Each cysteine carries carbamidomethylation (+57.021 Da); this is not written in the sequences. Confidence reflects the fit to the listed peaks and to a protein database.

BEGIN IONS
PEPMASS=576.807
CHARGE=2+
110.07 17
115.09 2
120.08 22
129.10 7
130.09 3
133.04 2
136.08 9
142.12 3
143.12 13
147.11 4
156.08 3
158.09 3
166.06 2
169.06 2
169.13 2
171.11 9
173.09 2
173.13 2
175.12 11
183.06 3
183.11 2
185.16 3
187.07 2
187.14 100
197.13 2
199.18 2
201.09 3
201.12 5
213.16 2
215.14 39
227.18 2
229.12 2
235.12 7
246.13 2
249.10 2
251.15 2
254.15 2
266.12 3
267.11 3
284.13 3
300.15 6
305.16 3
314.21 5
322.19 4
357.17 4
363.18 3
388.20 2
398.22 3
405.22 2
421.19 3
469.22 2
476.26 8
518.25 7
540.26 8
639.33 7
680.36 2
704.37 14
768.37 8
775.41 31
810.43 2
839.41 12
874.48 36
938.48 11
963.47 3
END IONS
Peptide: TIVAEVAM(+15.99)FR
Certainty: 0.99
Monoisotopic mass: 1151.6009 Da | Bonds covered: 8 of 9 | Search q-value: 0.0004 | Measured neutral mass: 1151.599 Da | Residues the ladder does not order: T1-I2
Matched peaks:
ion	m/z
immonium F	120.08
int VA-CO	143.12
y1-NH3	158.09
int VA	171.11
int AE-CO	173.09
y1	175.12
int IV-CO	185.16
a2	187.14
b2-H2O	197.13
int AE	201.09
int EV-CO	201.12
int IV	213.16
b2	215.14
int EV	229.12
int VAE	300.15
y2-NH3	305.16
b3	314.21
y2	322.19
y3-CH4SO	405.22
y3	469.22
y4-CH4SO	476.26
y4	540.26
y5	639.33
y6-CH4SO	704.37
y6	768.37
y7-CH4SO	775.41
y7	839.41
y8-CH4SO	874.48
y8	938.48

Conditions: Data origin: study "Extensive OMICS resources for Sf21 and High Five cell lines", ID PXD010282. The study covers Spodoptera frugiperda and Trichoplusia ni. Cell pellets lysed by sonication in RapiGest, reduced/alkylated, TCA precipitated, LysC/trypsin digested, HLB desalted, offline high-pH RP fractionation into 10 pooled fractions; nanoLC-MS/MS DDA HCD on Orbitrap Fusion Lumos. Sample conditions: strain: Sf21; material: cells; extract: tryptic peptides, high pH reversed-phase prefractionated; method: MaxQuant Andromeda peak list, HCD FTMS. Proteins were proteolysed with trypsin. The peak lists were processed by MaxQuant, which moves fragments of known charge to their 1+ m/z.